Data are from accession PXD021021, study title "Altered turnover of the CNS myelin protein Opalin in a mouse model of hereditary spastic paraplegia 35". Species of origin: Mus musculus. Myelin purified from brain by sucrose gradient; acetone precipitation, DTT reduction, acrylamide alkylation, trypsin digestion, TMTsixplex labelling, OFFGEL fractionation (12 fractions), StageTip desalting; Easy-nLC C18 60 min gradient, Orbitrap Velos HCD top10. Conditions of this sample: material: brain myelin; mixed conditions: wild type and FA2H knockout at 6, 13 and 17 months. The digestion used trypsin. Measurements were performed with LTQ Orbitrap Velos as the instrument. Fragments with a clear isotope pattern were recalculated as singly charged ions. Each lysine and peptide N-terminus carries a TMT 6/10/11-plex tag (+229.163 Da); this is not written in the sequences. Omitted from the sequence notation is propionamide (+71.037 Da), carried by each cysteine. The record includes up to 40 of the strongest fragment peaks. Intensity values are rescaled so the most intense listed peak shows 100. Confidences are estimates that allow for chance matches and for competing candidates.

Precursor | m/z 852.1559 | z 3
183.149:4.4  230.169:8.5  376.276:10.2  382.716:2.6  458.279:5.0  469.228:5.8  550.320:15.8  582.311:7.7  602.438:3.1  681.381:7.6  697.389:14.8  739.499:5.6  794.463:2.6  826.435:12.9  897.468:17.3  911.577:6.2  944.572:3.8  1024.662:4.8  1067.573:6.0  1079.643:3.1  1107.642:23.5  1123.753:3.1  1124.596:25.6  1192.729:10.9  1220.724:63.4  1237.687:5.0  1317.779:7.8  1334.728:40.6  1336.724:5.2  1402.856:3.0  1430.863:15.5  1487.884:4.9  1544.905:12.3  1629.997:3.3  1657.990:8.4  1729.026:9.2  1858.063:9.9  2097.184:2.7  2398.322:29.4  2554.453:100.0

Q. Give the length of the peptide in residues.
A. 16 amino acid residues.

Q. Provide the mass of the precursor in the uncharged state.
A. 2553.446 Da, where the mass equals 3 times (m/z − 1.00728).

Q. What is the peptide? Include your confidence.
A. LDKEYLPIGGLAEFCK
Reliability: near certain

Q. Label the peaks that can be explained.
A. 230.17 -> cleaved tag, 376.28 -> y1, 458.28 -> b2, 550.32 -> y2, 697.39 -> y3, 826.44 -> y4, 897.47 -> y5, 944.57 -> b4, 1067.57 -> y7, 1079.64 -> a5, 1107.64 -> b5, 1124.60 -> y8, 1192.73 -> a6, 1220.72 -> b6, 1237.69 -> y9, 1317.78 -> b7, 1334.73 -> y10, 1430.86 -> b8, 1487.88 -> b9, 1544.91 -> b10, 1630.00 -> a11, 1657.99 -> b11, 1729.03 -> b12, 1858.06 -> b13, 2097.18 -> y14, 2554.45 -> precursor

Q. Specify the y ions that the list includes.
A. y1, y2, y3, y4, y5, y7, y8, y9, y10 and y14.

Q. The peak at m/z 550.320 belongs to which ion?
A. m/z: 550.320 | Ion: y2 | Description: the last 2 residues (CK), charge 1+